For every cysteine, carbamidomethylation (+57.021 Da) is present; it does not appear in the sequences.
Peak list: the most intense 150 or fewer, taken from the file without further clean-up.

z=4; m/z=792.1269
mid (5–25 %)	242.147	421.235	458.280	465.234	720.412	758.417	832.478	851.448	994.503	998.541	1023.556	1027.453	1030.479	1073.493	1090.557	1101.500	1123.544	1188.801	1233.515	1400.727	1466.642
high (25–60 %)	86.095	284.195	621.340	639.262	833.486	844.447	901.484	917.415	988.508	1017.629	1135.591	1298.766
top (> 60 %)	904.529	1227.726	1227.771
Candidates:
* EQLPPMSEDFLLDALSEDFSGPQNASSLK (tentative)
Measured neutral mass: 3164.478 Da
Labelled peaks: 86.095 (L/I immonium), 844.447 (y8), 901.484 (y9), 988.508 (y10), 1027.453 (b9), 1135.591 (y11)

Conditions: The sample was taken from Homo sapiens. Deep one-shot shotgun proteome profiling of an adult human dermal fibroblast cell line using a two-meter monolithic silica C18 capillary column without prefractionation. Triplicate measurements were merged to build a customised protein database for a project on iPS cells. Digest: trypsin. These spectra were measured on TripleTOF 5600.